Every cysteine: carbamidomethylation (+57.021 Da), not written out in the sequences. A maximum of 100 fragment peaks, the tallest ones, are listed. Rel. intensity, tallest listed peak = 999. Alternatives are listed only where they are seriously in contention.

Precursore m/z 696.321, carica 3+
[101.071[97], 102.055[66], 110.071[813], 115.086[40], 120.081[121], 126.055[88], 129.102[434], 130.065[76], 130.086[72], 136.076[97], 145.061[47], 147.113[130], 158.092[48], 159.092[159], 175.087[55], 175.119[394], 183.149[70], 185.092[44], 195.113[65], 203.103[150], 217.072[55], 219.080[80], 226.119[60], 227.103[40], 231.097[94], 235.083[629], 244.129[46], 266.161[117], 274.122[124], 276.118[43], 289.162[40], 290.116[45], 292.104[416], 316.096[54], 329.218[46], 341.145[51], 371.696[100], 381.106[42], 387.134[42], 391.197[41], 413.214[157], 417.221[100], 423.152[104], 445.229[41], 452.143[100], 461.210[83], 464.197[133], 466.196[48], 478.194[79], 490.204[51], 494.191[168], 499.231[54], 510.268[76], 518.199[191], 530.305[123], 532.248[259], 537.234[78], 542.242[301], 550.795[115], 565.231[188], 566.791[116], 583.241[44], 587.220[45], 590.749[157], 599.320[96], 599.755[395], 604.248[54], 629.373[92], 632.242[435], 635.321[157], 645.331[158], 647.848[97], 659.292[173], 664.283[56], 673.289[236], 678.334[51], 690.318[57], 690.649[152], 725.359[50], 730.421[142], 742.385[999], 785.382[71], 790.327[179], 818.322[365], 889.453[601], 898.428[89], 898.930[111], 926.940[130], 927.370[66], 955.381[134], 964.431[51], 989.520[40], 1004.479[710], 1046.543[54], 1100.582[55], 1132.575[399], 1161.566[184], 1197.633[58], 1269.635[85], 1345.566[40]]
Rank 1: HN[Ammonia-loss]GPENWHKDFPIANGDR [75%]; else another sequence or form [25%]
Observed mass: 2085.941 Da
Fragment ions: {"Imm-E": 102.06, "Imm-H": 110.07, "Imm-F": 120.08, "y1-NH3": 158.09, "Imm-W": 159.09, "y1": 175.12, "b2-H2O": 217.07, "internal PE": 227.10, "b2": 235.08, "internal KD": 244.13, "internal HK": 266.16, "b3": 292.10, "internal PEN": 341.15, "y7^2+": 371.70, "internal KDF": 391.20, "y8^2+": 445.23, "y4": 461.21, "b8^2+": 478.19, "a5": 490.20, "b5": 518.20, "y5": 532.25, "b9^2+": 542.24, "y10^2+": 566.79, "b10-H2O^2+": 590.75, "b10^2+": 599.76, "a6": 604.25, "b6": 632.24, "y11^2+": 635.32, "y6": 645.33, "b11-H2O^2+": 664.28, "b11^2+": 673.29, "parent-H2O^3+": 690.32, "parent-NH3^3+": 690.65, "y7-NH3": 725.36, "y7": 742.39, "y13^2+": 785.38, "a7": 790.33, "b7": 818.32, "y8": 889.45, "y15^2+": 898.43, "y15^2+ isotope": 898.93, "y16^2+": 926.94, "b8": 955.38, "y9": 1004.48, "y10": 1132.58, "y11": 1269.64, "b11": 1345.57}

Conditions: The sample under study is from Mus musculus. Recorded for this sample: material: blood plasma. Enzyme used for proteolysis: trypsin. Fragment ions were generated by HCD.